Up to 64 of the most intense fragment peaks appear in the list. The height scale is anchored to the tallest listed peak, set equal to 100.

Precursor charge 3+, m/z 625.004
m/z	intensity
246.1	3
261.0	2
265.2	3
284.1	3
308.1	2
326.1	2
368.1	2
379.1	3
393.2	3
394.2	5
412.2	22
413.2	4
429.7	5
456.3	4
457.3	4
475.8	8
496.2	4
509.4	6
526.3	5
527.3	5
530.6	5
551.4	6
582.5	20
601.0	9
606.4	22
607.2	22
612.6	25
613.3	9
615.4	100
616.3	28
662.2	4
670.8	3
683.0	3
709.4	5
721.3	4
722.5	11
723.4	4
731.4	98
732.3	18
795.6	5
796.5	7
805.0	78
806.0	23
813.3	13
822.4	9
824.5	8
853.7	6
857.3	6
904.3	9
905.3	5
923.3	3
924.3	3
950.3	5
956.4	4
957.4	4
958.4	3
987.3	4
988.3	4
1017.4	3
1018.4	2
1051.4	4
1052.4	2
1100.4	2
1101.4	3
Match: AGK(+8.01)FPSLLTHNENMVAK(+8.01)
Reliability: very strong, 99%
Competing matches: none found
Molecular formula: C70[13C]12H133N19[15N]4O24S | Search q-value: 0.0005 | Protein: Large ribosomal subunit protein uL1 (RPL10A, P62906) | Measured neutral mass: 1871.990 Da
What each peak is: [(731.4, "y13(2+)"), (805.0, "y14(2+)"), (412.2, "b4"), (582.5, "y15(3+) or y10(2+)"), (813.3, "y7"), (722.5, "y13-18(2+)"), (822.4, "b8"), (475.8, "y8(2+)"), (824.5, "b15(2+)"), (509.4, "b5"), (526.3, "y9(2+)"), (394.2, "b4-18"), (950.3, "y8"), (1051.4, "y9"), (456.3, "y4"), (413.2, "b4+i"), (265.2, "b3"), (683.0, "y12(2+)"), (1052.4, "y9+i")]

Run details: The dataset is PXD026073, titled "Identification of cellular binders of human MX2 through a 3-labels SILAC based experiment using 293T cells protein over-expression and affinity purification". Organism: Homo sapiens. The sample: strain: 293T; material: cell lysate; extract: streptavidin affinity purification. Proteins were proteolysed with trypsin. The instrument was LTQ Orbitrap Velos. Fragment tolerance: 0.5 m/z.